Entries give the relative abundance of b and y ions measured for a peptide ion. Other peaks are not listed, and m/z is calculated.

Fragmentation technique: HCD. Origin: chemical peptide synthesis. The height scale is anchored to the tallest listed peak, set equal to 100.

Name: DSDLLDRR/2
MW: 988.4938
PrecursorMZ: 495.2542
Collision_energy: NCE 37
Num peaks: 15
175.1190 53 y1
203.0663 17 b2
280.1692 8 y4(2+)
318.0932 45 b3
331.2201 33 y2
336.7112 100 y5(2+)
394.2247 10 y6(2+)
431.1772 10 b4
437.7407 69 y7(2+)
446.2470 5 y3
544.2613 4 b5
559.3311 4 y4
659.2883 1 b6
672.4152 1 y5
815.3893 4 b7

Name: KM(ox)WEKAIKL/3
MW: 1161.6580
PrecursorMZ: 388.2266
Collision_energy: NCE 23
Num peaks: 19
132.1019 94 y1
187.1441 4 y3(2+)
222.6627 18 y4(2+)
260.1969 65 y2
276.1376 10 b2
286.7101 28 y5(2+)
373.2809 29 y3
395.6995 20 b6(2+)
444.3181 84 y4
452.2415 30 b7(2+)
462.2169 12 b3
516.2889 72 b8(2+)
517.7888 100 y8(2+)
572.4130 20 y5
591.2595 31 b4
701.4556 6 y6
719.3545 15 b5
790.3916 10 b6
903.4757 30 b7

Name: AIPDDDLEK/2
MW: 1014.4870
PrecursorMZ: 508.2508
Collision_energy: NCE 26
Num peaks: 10
147.1128 2 y1
185.1284 8 b2
276.1554 1 y2
389.2395 1 y3
416.1902 100 y7(2+)
472.7322 1 y8(2+)
504.2664 1 y4
619.2933 3 y5
734.3203 5 y6
831.3730 42 y7